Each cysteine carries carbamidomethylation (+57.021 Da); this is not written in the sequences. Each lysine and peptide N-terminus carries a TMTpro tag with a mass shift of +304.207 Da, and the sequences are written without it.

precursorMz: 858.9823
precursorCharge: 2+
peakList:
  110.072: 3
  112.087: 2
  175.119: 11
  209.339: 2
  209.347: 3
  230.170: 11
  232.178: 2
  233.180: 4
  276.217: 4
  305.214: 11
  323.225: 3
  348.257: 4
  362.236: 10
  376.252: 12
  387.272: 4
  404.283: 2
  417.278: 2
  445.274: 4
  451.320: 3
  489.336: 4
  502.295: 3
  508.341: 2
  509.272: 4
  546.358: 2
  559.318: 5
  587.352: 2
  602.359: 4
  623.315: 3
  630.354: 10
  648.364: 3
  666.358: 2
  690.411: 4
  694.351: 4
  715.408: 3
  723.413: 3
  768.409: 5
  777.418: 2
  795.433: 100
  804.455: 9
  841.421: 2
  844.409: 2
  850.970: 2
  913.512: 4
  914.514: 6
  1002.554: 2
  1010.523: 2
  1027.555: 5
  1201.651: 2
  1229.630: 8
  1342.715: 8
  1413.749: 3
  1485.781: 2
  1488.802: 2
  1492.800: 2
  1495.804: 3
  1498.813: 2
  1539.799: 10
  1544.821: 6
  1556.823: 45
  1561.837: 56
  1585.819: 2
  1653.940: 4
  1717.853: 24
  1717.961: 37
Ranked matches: no confident match
Observed mass: 1715.950 Da

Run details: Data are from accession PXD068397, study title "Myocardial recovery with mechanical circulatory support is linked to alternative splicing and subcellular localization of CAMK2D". The sample originates from Homo sapiens. enzyme=trypsin. The spectra were recorded on Q Exactive HF-X. Fragments with a clear isotope pattern were recalculated as singly charged ions.